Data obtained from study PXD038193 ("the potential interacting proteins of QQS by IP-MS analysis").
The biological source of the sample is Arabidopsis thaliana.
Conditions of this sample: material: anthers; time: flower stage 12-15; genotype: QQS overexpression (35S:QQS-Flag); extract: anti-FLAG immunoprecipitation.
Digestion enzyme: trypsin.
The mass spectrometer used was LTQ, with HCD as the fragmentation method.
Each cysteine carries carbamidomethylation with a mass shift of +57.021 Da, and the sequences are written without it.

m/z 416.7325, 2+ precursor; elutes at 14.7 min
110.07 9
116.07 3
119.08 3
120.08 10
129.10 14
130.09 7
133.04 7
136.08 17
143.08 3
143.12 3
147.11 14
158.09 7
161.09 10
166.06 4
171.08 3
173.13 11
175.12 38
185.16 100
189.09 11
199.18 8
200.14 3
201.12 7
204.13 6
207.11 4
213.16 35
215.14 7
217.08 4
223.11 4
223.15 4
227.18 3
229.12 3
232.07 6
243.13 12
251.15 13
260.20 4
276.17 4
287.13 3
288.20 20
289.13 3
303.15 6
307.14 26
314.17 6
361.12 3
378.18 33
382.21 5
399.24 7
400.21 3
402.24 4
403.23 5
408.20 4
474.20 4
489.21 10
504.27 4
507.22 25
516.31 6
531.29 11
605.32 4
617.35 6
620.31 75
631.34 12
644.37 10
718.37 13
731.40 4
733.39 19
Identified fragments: {"175.12": "y_1", "288.20": "y_2", "402.24": "y_3", "531.29": "y_4", "644.37": "y_5", "731.40": "y_6", "189.09": "b_2", "158.09": "y_1-NH3", "171.08": "b_2-H2O", "161.09": "a_2"}
Call: TSIENLR [90%]
Modifications: none
Calculated monoisotopic mass: 831.4450 Da
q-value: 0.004
Residues whose order the peaks leave open: none